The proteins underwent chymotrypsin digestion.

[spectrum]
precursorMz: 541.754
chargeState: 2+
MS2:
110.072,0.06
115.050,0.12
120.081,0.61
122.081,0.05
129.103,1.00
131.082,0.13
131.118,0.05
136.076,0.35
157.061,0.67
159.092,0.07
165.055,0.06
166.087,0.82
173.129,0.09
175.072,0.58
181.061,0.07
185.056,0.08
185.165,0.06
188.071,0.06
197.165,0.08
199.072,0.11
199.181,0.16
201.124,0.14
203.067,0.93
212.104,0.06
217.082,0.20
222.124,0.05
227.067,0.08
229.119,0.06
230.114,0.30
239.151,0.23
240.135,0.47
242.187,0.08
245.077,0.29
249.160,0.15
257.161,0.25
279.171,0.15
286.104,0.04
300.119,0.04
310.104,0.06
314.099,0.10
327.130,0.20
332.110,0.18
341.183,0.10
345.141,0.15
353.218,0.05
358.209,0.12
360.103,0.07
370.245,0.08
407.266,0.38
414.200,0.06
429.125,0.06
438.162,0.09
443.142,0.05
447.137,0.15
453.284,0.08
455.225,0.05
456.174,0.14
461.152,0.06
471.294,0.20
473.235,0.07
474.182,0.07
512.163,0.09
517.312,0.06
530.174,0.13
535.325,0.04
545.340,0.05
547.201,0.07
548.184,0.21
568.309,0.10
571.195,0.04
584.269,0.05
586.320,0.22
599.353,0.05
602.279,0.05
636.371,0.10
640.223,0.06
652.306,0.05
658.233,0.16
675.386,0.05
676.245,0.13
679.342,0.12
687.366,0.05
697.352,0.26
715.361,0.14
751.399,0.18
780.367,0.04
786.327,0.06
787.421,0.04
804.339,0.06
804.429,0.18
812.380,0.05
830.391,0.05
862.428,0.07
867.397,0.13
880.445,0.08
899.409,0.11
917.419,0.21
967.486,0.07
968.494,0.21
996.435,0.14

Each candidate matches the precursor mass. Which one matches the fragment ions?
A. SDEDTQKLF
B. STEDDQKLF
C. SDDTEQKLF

Best fit: A
b and y ions matched: 14 for A, 8 for B and 10 for C.

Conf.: 99%
Peak labels:
m/z 166.087: y1
m/z 279.171: y2
m/z 407.266: y3
m/z 535.325: y4
m/z 636.371: y5
m/z 751.399: y6
m/z 880.445: y7
m/z 203.067: b2
m/z 332.110: b3
m/z 447.137: b4
m/z 548.184: b5
m/z 676.245: b6
m/z 804.339: b7
m/z 917.419: b8
m/z 517.312: y4-H2O
m/z 862.428: y7-H2O
m/z 185.056: b2-H2O
m/z 314.099: b3-H2O
m/z 429.125: b4-H2O
m/z 530.174: b5-H2O
m/z 658.233: b6-H2O
m/z 786.327: b7-H2O
m/z 899.409: b8-H2O
m/z 175.072: a2
m/z 327.130: internal DTQ-H2O
m/z 345.141: internal DTQ
m/z 358.209: internal TQK
m/z 360.103: internal DED
m/z 370.245: internal QKL
m/z 461.152: internal DEDT
m/z 471.294: internal TQKL
m/z 473.235: internal DTQK
m/z 474.182: internal EDTQ
m/z 120.081: imm(F)